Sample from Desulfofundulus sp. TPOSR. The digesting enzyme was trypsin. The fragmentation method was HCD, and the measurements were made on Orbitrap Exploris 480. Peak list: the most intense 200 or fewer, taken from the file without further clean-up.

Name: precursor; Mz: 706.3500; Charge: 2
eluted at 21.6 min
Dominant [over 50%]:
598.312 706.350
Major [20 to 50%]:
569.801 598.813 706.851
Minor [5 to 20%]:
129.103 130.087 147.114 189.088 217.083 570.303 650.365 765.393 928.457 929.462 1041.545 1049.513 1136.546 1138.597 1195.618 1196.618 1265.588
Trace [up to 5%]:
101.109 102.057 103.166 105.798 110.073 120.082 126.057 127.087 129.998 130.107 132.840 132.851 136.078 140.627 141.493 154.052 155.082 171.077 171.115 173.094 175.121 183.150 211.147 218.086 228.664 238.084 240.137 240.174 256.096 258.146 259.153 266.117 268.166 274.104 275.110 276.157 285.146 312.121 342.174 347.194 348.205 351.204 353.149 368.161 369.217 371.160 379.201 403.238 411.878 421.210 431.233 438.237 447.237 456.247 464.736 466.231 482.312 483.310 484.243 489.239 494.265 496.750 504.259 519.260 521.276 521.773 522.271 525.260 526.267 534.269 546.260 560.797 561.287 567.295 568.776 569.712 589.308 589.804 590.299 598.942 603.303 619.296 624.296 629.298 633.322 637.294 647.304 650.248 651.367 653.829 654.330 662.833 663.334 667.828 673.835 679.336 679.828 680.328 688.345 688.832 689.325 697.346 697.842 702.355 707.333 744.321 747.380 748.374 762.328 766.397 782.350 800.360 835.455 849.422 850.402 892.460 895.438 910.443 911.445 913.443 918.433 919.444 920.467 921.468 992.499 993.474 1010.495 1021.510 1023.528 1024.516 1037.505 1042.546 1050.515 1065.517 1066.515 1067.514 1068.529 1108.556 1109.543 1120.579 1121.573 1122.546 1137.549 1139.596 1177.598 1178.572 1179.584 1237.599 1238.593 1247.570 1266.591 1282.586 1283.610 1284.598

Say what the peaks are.
imm K 101.11; imm E 102.06; imm F 120.08; GP-CO internal 127.09; y1-H2O 129.10; y1-NH3 130.09; y1-H2O iso1 130.11; imm Y 136.08; y1 147.11; GP internal 155.08; PL-CO internal 183.15; a2 189.09; PL internal 211.15; b2 217.08; b2 iso1 218.09; b3-H2O 256.10; y2-H2O 258.15; GPL internal 268.17; b3 274.10; b3 iso1 275.11; y2 276.16; y3 347.19; b4-H2O 353.15; b4 371.16; GPLY internal 431.23; a5 456.25; y7++ 464.74; b5-H2O 466.23; b5 484.24; PLYD internal 489.24; y4 494.27; RFAE internal 504.26; y8++ 521.28; y8++ iso1 521.77; y9-H2O++ 560.80; y9-NH3++ 561.29; b10++ 568.78; y9++ 569.80; y9++ iso1 570.30; y10-H2O++ 589.31; y10-NH3++ 589.80; y10++ 598.31; y10++ iso1 598.81; b11-H2O++ 624.30; b6-H2O 629.30; b6 647.30; y5 650.37; y5 iso1 651.37; y11-H2O++ 653.83; y11-H2O++ iso1 654.33; y11++ 662.83; y11++ iso1 663.33; precursor-H2O++ 697.35; precursor-H2O++ iso1 697.84; precursor++ 706.35; precursor++ iso1 706.85; b7-H2O 744.32; y6-H2O 747.38; y6-NH3 748.37; b7 762.33; y6 765.39; y6 iso1 766.40; y7-H2O 910.44; y7-H2O iso1 911.45; b8 918.43; b8 iso1 919.44; y7 928.46; y7 iso1 929.46; y8-H2O 1023.53; y8-NH3 1024.52; a9 1037.51; y8 1041.55; y8 iso1 1042.55; b9 1065.52; b9 iso1 1066.52; y9-H2O 1120.58; y9-NH3 1121.57; b10 1136.55; b10 iso1 1137.55; y9 1138.60; y9 iso1 1139.60; y10-H2O 1177.60; y10 1195.62; y10 iso1 1196.62; a11 1237.60; a11 iso1 1238.59; b11-H2O 1247.57; b11 1265.59; b11 iso1 1266.59

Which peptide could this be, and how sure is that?
SEGPLYDRFAEK
How sure: 99%